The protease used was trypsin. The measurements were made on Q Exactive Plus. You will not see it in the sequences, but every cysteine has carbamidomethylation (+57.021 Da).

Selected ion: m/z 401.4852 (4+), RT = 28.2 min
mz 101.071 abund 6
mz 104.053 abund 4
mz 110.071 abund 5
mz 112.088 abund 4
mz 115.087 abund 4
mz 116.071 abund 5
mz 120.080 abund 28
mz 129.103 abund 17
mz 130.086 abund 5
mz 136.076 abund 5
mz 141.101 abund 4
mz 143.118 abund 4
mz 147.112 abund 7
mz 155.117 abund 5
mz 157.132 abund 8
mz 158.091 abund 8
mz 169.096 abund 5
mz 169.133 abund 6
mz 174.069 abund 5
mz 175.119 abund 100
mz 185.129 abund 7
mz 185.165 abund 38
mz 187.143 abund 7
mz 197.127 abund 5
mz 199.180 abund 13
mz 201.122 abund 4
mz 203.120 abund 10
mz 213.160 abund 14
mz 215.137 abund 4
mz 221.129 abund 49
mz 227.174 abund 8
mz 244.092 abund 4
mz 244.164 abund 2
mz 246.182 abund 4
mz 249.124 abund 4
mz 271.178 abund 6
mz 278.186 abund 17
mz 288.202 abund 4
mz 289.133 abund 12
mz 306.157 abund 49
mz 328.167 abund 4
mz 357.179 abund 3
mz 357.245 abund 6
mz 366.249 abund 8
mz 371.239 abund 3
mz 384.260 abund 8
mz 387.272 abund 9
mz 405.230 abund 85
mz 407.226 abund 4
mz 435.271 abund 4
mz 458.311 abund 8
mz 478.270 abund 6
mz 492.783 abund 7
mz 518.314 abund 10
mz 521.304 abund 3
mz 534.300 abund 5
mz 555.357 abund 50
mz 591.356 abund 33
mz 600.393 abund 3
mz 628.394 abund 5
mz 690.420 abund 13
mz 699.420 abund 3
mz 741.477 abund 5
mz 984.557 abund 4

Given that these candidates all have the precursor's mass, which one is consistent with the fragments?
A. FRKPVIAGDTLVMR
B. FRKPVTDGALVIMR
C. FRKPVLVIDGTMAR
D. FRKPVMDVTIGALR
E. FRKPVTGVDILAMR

Best fit: A
Ion types: b and y; matched: 11 for A, 4 for B, 4 for C, 3 for D and 3 for E.

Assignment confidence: 0.99
Assigned peaks:
mz,ion
175.119,y1
405.230,y3
306.157,y2
185.165,internal-VI-CO
120.080,immonium F
213.160,internal-VI
289.133,y2-NH3
203.120,y3^2+
518.314,y4
158.091,y1-NH3
157.132,internal-IA-CO
185.129,internal-IA
492.783,b9^2+
187.143,internal-TL-CO
169.133,internal-PV-CO
741.477,b6
628.394,b5
197.127,internal-PV
534.300,b10-H2O^2+
244.092,internal-AGD
104.053,immonium M
112.088,immonium R-NH3
215.137,internal-TL
984.557,b9
435.271,b8^2+
371.239,b6^2+
357.179,internal-IAGD